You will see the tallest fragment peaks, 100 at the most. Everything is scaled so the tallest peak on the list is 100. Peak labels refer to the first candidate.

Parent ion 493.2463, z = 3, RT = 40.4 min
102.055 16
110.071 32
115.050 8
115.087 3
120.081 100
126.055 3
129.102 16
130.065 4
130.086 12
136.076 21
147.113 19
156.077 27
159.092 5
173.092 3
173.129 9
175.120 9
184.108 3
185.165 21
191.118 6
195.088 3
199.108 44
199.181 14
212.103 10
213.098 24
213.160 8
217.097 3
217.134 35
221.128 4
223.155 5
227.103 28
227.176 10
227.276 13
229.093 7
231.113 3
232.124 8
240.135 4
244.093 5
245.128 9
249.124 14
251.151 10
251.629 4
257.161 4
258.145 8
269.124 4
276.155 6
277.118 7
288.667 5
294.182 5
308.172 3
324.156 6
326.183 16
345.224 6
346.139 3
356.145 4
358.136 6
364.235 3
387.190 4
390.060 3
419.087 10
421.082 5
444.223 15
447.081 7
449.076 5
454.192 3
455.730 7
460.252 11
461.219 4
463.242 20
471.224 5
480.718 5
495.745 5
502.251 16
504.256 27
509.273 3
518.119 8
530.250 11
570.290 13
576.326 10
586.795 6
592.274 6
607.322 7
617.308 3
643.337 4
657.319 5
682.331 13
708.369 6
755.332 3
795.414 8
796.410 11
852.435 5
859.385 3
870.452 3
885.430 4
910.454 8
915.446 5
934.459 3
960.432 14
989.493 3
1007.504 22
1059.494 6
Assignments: {"y1 +H": 156.077, "y2 +G": 213.098, "y3 +I": 326.183, "y4 +H": 463.242, "y4++": 232.124, "y5 +L": 576.326, "y5++": 288.667, "y7 +GY": 796.410, "y8 +N": 910.454, "y8++": 455.730, "y9 +P": 1007.504, "y9++": 504.256, "y11++ +PE": 617.308, "y12+++ +P": 444.223, "b2 +FP": 245.128, "b4 +PE": 471.224, "y2-H2O": 195.088, "y3-H2O": 308.172, "y9-NH3++": 495.745, "y12-NH3++": 657.319, "a2": 217.134, "PN-CO internal": 184.108, "PE-CO internal": 199.108, "PN internal": 212.103, "LH-CO internal": 223.155, "PE internal": 227.103, "LH internal": 251.151, "PNG internal": 269.124, "PPE internal": 324.156, "LHI internal": 364.235, "PPEPNG internal": 592.274, "PNGYLH internal": 682.331, "immonium E": 102.055, "immonium H": 110.071, "immonium F": 120.081, "immonium Y": 136.076}
Putative IDs:
- FPPEPNGYLHIGH, near certain, 99%
PTMs: none
Formula: C70H96N18O18
Calculated mass: 1476.7150 Da
Share of listed intensity explained: 56%
Cleavages seen: 10 of 12
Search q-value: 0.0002
Observed mass: 1476.717 Da

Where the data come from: The digest was prepared with trypsin. Fragmentation was done with HCD.